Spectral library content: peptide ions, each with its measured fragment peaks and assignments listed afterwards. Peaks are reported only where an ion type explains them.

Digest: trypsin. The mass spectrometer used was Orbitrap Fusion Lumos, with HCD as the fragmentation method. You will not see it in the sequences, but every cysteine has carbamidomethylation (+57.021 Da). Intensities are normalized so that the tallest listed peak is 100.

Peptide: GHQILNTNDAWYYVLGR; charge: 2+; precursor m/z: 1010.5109
-----
136.08=13 <imm. Y>;
167.09=13 <a(2)>;
175.12=7 <y(1)>;
177.08=7 <b(2)-H2O>;
195.09=71 <b(2)>;
214.15=10 <internal QI-CO>;
232.14=9 <y(2)>;
242.15=7 <internal QI>;
305.14=13 <b(3)-H2O>;
306.12=10 <b(3)-NH3>;
323.15=100 <b(3)>;
345.23=9 <y(3)>;
436.23=24 <b(4)>;
607.36=13 <y(5)>;
770.42=14 <y(6)>;
956.50=18 <y(7)>;
1027.54=38 <y(8)>;
1256.60=19 <y(10)>;
1357.66=18 <y(11)>;
1471.70=38 <y(12)>;
1584.78=39 <y(13)>;
1697.87=22 <y(14)>;
1698.87=26 <y(14) M+1>
-----
Certainty: near certain